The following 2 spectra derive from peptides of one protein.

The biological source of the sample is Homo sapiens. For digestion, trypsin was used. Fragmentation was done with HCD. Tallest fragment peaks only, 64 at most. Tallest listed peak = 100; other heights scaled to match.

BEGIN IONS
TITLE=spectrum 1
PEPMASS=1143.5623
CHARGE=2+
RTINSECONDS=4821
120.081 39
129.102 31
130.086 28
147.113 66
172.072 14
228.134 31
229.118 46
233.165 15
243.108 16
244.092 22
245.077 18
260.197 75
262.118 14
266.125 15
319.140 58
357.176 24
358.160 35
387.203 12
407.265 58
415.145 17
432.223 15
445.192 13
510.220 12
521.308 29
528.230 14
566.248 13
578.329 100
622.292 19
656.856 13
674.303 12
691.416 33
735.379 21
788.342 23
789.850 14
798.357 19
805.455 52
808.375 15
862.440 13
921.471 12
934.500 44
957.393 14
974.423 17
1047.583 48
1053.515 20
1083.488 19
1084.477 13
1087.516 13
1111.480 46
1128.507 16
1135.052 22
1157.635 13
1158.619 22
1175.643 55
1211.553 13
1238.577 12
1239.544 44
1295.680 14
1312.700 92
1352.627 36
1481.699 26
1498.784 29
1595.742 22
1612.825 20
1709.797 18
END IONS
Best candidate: IN(deam)ESTQNWHQLENIGNFIK
Confidence: confident
Fragment annotation:
147.113 y1
260.197 y2
407.265 y3
521.308 y4
578.329 y5
691.416 y6
805.455 y7
934.500 y8
1047.583 y9
1175.643 y10
1312.700 y11
656.856 y11^2
1498.784 y12
1612.825 y13
921.471 y15^2
229.118 b2
358.160 b3
445.192 b4
674.303 b6
788.342 b7
974.423 b8
1111.480 b9
1239.544 b10
1352.627 b11
798.357 b13^2
129.102 y1-H2O
130.086 y1-NH3
1157.635 y10-H2O
1158.619 y10-NH3
1295.680 y11-NH3
528.230 b5-H2O
957.393 b8-NH3
789.850 b13-NH3^2
1083.488 a9
1135.052 prec-NH3^2
172.072 GN internal
228.134 NI internal
243.108 QN internal
244.092 EN internal
245.077 N(deam)E internal
262.118 NF internal
266.125 HQ internal
319.140 GNF internal
357.176 LEN internal
432.223 IGNF internal
566.248 QNWH internal
120.081 imm(F)

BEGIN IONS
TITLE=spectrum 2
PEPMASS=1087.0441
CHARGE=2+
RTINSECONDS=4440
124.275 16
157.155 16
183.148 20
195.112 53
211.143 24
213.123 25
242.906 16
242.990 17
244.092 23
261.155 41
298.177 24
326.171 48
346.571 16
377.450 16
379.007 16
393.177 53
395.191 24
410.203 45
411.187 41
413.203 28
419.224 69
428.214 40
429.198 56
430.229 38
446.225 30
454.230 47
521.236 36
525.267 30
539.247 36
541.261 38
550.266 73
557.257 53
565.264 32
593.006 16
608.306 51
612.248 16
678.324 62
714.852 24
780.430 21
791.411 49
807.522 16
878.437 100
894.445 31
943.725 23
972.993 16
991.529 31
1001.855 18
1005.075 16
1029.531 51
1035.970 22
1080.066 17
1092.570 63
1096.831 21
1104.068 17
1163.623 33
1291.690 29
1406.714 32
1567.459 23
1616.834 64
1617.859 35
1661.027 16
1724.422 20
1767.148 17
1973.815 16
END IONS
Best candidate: (ac)-LGTDQPLDQATISLQMGTNK
Confidence: confident
Fragment annotation:
261.155 y2
419.224 y4
550.266 y5
678.324 y6
791.411 y7
878.437 y8
991.529 y9
1092.570 y10
1163.623 y11
1406.714 y13
1616.834 y15
213.123 b2
429.198 b4
557.257 b5
195.112 b2-H2O
411.187 b4-H2O
539.247 b5-H2O
183.148 PL-CO internal
211.143 PL internal
244.092 DQ internal
326.171 PLD internal
428.214 LDQA internal
454.230 DQPL internal
525.267 PLDQA internal

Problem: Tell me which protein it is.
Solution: Calponin-1 (CNN1, P51911).

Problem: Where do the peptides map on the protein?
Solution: INESTQNWHQLENIGNFIK (75-93), LGTDQPLDQATISLQMGTNK (193-212).

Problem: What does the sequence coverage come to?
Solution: Of the 297 residues in the protein, the peptides cover 39, or 13%.